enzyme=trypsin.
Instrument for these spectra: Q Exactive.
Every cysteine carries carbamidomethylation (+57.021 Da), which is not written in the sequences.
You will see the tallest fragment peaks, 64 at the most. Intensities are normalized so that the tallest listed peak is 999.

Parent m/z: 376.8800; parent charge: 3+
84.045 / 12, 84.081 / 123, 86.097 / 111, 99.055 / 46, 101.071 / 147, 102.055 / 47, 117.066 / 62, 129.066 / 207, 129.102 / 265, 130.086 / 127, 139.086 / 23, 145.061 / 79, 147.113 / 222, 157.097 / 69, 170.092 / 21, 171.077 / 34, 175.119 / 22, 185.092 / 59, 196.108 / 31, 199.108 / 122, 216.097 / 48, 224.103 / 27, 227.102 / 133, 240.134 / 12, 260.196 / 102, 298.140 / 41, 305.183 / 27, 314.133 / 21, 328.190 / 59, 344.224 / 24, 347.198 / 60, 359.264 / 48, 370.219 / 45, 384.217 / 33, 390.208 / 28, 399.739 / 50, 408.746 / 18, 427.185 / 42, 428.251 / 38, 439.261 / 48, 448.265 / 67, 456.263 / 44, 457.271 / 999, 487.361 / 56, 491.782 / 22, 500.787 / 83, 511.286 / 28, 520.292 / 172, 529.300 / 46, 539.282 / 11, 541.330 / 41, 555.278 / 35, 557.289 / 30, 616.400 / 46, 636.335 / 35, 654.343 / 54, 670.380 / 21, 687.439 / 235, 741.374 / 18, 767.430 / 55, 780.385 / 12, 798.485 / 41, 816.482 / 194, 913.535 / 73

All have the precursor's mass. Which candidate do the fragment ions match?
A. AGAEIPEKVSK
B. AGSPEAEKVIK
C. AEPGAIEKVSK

Choose B, AGSPEAEKVIK. b and y ion matches: 5 for A, 15 for B and 4 for C.

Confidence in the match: 99%
Peak identities:
84.05 → E-H2O immonium
84.08 → K-NH3 immonium
86.10 → L/I immonium
101.07 → a2
102.06 → E immonium
117.07 → int. GS-CO
129.07 → b2
129.10 → y1-H2O
130.09 → y1-NH3
145.06 → int. GS
147.11 → y1
157.10 → int. SP-CO
185.09 → int. SP
199.11 → int. PE-CO
216.10 → b3
227.10 → int. PE
260.20 → y2
298.14 → int. PEA
305.18 → y8³⁺
314.13 → int. SPE
344.22 → y6²⁺
359.26 → y3
399.74 → y7-H2O²⁺
408.75 → y7²⁺
427.19 → int. PEAE
428.25 → int. AEKV
448.27 → y8-H2O²⁺
457.27 → y8²⁺
487.36 → y4
491.78 → y9-H2O²⁺
500.79 → y9²⁺
520.29 → y10-H2O²⁺
529.30 → y10²⁺
555.28 → int. PEAEK
616.40 → y5
654.34 → int. PEAEKV
687.44 → y6
816.48 → y7
913.54 → y8